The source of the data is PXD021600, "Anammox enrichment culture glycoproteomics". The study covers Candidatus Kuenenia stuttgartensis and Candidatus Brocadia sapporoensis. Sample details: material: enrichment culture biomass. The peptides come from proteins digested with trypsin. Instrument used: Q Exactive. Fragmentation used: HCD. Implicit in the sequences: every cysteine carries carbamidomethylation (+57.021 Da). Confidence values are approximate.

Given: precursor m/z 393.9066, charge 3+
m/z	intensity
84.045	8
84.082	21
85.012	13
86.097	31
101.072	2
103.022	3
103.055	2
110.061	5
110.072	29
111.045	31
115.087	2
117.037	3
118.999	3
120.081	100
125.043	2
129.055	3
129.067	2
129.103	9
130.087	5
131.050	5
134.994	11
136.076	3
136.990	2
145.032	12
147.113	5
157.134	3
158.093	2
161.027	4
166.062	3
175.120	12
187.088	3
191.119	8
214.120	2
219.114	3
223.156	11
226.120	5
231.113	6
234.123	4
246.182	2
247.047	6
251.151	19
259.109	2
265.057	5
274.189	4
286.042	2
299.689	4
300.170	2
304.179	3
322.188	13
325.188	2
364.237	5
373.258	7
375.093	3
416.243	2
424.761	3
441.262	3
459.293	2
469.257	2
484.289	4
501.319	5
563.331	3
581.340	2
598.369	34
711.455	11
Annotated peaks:
175.120 → y1
274.189 → y2
373.258 → y3
501.319 → y4
598.369 → y5
299.689 → y5++
711.455 → y6
424.761 → y7++
219.114 → b2
469.257 → b4
158.093 → y1-NH3
484.289 → y4-NH3
581.340 → y5-NH3
416.243 → y7-NH3++
191.119 → a2
441.262 → a4
223.156 → int LH-CO
226.120 → int PQ
251.151 → int LH
322.188 → int ALH
325.188 → int PQV
364.237 → int LHL
84.045 → imm(Q-NH3)
86.097 → imm(L/I)
101.072 → imm(Q)
110.072 → imm(H)
120.081 → imm(F)
Candidates, best first:
- FALHLPQVVR 0.99
PTMs: none | Chemical formula: C56H90N16O12 | Error: +4.7 ppm | Bonds covered: 8 of 9 | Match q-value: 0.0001 | Protein's organism: Kuenenia stuttgartiensis | Measured neutral mass: 1178.698 Da | Stretches of unproven order: F1-A2